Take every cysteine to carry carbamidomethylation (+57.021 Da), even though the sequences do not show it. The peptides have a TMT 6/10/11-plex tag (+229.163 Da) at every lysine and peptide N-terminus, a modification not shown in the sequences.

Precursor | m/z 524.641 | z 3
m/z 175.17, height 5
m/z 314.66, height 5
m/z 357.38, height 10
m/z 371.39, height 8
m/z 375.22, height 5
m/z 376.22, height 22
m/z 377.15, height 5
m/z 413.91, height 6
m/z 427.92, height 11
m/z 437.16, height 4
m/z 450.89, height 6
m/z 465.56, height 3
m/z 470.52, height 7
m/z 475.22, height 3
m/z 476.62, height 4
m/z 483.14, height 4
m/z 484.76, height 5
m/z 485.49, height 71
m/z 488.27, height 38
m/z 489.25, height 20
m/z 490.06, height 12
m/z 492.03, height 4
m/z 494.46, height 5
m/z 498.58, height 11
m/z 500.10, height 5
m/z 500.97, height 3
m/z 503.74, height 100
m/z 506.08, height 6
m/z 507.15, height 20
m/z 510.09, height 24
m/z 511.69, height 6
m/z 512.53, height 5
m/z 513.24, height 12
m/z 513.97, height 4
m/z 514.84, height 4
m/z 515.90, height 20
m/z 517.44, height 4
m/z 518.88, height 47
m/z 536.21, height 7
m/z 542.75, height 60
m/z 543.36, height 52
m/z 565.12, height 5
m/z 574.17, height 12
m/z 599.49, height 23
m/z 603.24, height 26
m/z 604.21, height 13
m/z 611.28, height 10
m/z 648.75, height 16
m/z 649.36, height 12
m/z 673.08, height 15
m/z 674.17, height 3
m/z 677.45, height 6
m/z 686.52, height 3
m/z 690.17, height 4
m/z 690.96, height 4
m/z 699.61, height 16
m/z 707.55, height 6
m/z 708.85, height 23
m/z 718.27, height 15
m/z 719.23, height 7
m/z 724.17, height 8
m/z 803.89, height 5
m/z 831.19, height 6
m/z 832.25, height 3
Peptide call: RQNLLDDLVTR - 99%
Matched intensity: 40%
Protein match: Syntaxin-8 (Stx8, O88983)
Position in protein: 79-89
Neutral mass: 1570.901 Da
Stretches of unproven order: R1-L5
Fragment ions: b6++ 485.49, b7++ 542.75, precursor-H2O+++ 518.88, y4 488.27, y5 603.24, b8++ 599.49, b9++ 648.75, b10++ 699.61, y6 718.27, y5 isotope 604.21, b5++ 427.92, b3-NH3 611.28, y6 isotope 719.23, y1 175.17, y3 375.22

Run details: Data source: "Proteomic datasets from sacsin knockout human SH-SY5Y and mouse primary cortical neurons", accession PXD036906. Derived from Mus musculus. Protein cleavage by trypsin. Precursor fragmentation: CID. MS2 resolution: low (0.5 m/z tolerance).